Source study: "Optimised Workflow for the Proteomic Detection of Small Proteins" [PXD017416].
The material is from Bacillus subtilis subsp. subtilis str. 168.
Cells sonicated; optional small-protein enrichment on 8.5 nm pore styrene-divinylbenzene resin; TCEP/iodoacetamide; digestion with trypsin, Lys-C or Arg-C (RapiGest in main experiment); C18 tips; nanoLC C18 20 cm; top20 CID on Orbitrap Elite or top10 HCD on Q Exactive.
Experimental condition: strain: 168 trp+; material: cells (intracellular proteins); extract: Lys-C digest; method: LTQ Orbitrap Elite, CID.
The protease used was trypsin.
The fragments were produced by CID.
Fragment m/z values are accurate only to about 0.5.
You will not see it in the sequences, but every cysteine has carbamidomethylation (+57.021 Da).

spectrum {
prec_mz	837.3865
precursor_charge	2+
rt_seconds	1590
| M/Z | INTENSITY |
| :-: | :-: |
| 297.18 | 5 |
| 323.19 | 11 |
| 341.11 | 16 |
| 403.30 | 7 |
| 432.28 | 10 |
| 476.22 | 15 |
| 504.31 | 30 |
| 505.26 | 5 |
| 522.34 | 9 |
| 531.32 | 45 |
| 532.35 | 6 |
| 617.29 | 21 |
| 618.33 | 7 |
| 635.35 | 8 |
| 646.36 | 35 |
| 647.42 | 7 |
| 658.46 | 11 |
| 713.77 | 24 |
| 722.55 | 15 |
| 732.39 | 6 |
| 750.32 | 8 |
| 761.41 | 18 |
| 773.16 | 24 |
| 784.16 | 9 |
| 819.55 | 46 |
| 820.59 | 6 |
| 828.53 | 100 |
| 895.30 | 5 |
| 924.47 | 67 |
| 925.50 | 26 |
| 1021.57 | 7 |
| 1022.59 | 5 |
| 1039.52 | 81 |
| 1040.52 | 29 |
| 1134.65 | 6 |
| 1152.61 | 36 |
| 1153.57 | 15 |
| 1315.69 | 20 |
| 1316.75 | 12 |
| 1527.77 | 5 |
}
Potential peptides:
* ETQYIDYDDVREK (near certain)
Formula: C72H108N18O28
Error: +0.2 ppm
Matched intensity: 83%
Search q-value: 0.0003
Source protein: Serine hydroxymethyltransferase (glyA, P39148)
Location: 146-158
Neutral mass: 1672.758 Da
Matched peaks: b(3)-H2O at 341.11, y(3) at 432.28, b(4)-H2O at 504.31, b(4) at 522.34, y(4) at 531.32, y(4) M+1 at 532.35, b(5)-H2O at 617.29, b(5) at 635.35, y(5) at 646.36, y(5) M+1 at 647.42, y(10)(2+) at 658.46, y(11)(2+) at 722.55, b(6)-H2O at 732.39, b(6) at 750.32, y(6) at 761.41, y(12)(2+) at 773.16, parent-H2O(2+) at 828.53, b(7)-H2O at 895.30, y(7) at 924.47, y(7) M+1 at 925.50, y(8)-H2O at 1021.57, y(8)-H2O M+1 at 1022.59, y(8) at 1039.52, y(8) M+1 at 1040.52, y(9)-H2O at 1134.65, y(9) at 1152.61, y(9) M+1 at 1153.57, y(10) at 1315.69, y(10) M+1 at 1316.75